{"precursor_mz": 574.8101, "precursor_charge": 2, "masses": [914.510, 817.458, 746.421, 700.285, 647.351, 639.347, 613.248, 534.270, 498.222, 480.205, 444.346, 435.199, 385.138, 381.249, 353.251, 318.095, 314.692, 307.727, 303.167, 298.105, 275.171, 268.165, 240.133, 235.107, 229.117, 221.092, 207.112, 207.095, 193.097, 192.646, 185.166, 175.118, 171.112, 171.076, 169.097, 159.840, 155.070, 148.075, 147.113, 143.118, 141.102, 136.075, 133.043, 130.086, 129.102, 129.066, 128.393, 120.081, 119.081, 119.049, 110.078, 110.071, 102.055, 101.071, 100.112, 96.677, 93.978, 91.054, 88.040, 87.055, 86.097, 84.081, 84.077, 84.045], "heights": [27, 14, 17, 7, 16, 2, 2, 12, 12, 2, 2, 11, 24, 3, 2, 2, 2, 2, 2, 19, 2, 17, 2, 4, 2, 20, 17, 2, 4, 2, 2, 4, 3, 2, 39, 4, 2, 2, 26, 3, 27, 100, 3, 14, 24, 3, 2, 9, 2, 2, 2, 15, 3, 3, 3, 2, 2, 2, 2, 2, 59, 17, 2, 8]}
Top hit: YAPAVIVC[Carbamidomethyl]QK - 0.99
Modified residues: carbamidomethylation on C8
Calculated monoisotopic mass: 1147.6060 Da
Error: -0.3 ppm
Intensity explained: 72%
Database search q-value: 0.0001
Source protein: Transmembrane protein 132D (TMEM132D, Q14C87)
Residues: 355-364
Organism: Homo sapiens
Observed mass: 1147.606 Da
Order taken from the database: Y1-A2
Fragment ions: [(147.113, "y1"), (275.171, "y2"), (435.199, "y3"), (534.270, "y4"), (647.351, "y5"), (746.421, "y6"), (817.458, "y7"), (914.510, "y8"), (235.107, "b2"), (129.102, "y1-18"), (130.086, "y1-17"), (207.112, "a2"), (141.102, "AP-28 internal"), (143.118, "AV-28 internal"), (169.097, "AP internal"), (171.112, "AV internal"), (240.133, "APA internal"), (268.165, "PAV internal"), (381.249, "PAVI internal"), (84.045, "Q-17 immonium"), (84.081, "K-17 immonium"), (86.097, "L/I immonium"), (101.071, "Q immonium"), (133.043, "C(cam) immonium"), (136.075, "Y immonium")]

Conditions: The sample under study is from Homo sapiens. The sample: material: cerebrospinal fluid. The protease here was trypsin. MS/MS acquired on Q Exactive. The peak lists were processed by MaxQuant, which moves fragments of known charge to their 1+ m/z.